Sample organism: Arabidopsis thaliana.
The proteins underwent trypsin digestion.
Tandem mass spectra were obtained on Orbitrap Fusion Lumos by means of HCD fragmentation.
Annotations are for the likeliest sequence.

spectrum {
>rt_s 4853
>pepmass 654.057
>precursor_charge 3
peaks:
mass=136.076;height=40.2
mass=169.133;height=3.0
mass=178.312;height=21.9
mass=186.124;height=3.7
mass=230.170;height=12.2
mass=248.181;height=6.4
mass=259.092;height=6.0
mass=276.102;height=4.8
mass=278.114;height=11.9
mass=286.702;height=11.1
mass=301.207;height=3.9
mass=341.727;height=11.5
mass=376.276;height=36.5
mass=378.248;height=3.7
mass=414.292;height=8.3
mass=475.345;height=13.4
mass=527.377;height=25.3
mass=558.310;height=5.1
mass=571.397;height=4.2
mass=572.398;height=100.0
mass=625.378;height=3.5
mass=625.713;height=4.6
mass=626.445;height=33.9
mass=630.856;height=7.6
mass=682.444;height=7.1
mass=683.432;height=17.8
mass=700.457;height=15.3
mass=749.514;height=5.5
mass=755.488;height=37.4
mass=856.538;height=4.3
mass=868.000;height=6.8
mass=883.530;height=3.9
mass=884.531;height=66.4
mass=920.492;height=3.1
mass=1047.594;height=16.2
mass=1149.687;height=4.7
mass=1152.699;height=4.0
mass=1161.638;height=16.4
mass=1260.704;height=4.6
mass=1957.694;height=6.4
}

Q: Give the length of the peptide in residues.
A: Its length is 13 residues.

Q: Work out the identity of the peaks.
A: y1 at 376.276, y2 at 475.345, y3 at 572.398, y3(2+) at 286.702, y4 at 700.457, b1 at 301.207, b2 at 414.292, b3 at 527.377, b4 at 626.445, b5 at 755.488, b6 at 884.531, b7 at 1047.594, b8 at 1161.638, b9 at 1260.704, y4-H2O at 682.444, y4-NH3 at 683.432, a6 at 856.538, internal EE at 259.092, internal YN at 278.114, Y immonium at 136.076, tag ion at 230.170

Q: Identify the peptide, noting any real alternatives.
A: [+229.1629]-AILVEEYNVQPVK[+229.1629] (confidence 99%)

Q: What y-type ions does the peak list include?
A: y1, y2, y3 and y4.

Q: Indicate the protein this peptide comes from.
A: Serine/threonine-protein phosphatase PP2A-1 catalytic subunit (PP2A1, Q07099), residues 34 to 46; number of other genes with the same peptide: 4.